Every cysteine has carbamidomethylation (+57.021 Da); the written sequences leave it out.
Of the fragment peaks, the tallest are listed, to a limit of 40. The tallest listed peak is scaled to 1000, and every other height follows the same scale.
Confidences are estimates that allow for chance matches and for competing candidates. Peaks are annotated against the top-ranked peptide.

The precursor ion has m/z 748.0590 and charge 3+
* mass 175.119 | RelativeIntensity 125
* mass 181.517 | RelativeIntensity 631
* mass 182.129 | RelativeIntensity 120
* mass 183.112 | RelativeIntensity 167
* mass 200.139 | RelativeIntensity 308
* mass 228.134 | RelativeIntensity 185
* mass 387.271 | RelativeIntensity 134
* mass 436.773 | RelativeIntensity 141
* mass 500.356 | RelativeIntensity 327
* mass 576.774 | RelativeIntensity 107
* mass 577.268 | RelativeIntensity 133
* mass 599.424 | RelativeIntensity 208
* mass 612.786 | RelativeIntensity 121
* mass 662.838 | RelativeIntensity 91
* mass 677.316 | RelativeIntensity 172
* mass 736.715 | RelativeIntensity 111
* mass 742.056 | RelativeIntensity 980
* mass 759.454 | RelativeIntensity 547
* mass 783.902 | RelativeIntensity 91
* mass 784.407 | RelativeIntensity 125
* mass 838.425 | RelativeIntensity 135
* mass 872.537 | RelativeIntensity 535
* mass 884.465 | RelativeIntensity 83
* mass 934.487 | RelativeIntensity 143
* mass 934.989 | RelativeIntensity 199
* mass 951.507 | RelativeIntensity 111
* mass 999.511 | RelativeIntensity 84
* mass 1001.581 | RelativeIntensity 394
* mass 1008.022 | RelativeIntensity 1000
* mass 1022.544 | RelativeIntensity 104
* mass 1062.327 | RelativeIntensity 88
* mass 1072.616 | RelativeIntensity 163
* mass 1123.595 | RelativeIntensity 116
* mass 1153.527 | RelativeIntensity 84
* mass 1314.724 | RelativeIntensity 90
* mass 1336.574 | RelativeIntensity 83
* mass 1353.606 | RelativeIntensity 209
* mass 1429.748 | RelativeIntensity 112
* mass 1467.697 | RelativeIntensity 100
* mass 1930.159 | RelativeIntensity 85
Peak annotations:
175.119 → y1
387.271 → y3
500.356 → y4
599.424 → y5
759.454 → y6
872.537 → y7
436.773 → y7^2+
1001.581 → y8
1072.616 → y9
1314.724 → y11
1429.748 → y12
783.902 → y13^2+
934.487 → y16^2+
1008.022 → y17^2+
228.134 → b2
999.511 → y17-NH3^2+
1153.527 → b10-NH3
576.774 → b10-H2O^2+
577.268 → b10-NH3^2+
612.786 → b11-NH3^2+
1353.606 → b12-NH3
200.139 → a2
742.056 → precursor-H2O^3+
784.407 → y13^2+ iso1
934.989 → y16^2+ iso1
Putative peptide: QVFTTVHDNQAEICVLVLR
ID confidence: firm
Not ruled out: none
Modifications: only the fixed ones; Chemical formula: C98H160N28O30S; Monoisotopic mass: 2241.1576 Da; Precursor error: -1.1 ppm; Bonds covered: 13 of 18; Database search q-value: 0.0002; Source protein: Uncharacterized protein (CHLRE_14g613600v5, A0A2K3CXG4); Residues whose order the peaks leave open: Q1-V2, T4-V6, N9-Q10, V17-L18

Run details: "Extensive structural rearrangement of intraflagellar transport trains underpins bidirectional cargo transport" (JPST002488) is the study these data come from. The sample derives from Chlamydomonas reinhardtii. Experimental condition: strain: CC-4422 (dhc1b-3, mt+); genotype: dhc1b-3 temperature-sensitive dynein-2 heavy chain mutant; material: cilia; treatment: 34 °C for 10 hours, in situ DSSO cross-linking; medium: Tris-acetate-phosphate (TAP); extract: DSSO cross-linked peptides, size exclusion chromatography fraction; fraction: SEC C4. Proteolysis: trypsin. Mass spectrometer: Orbitrap Eclipse.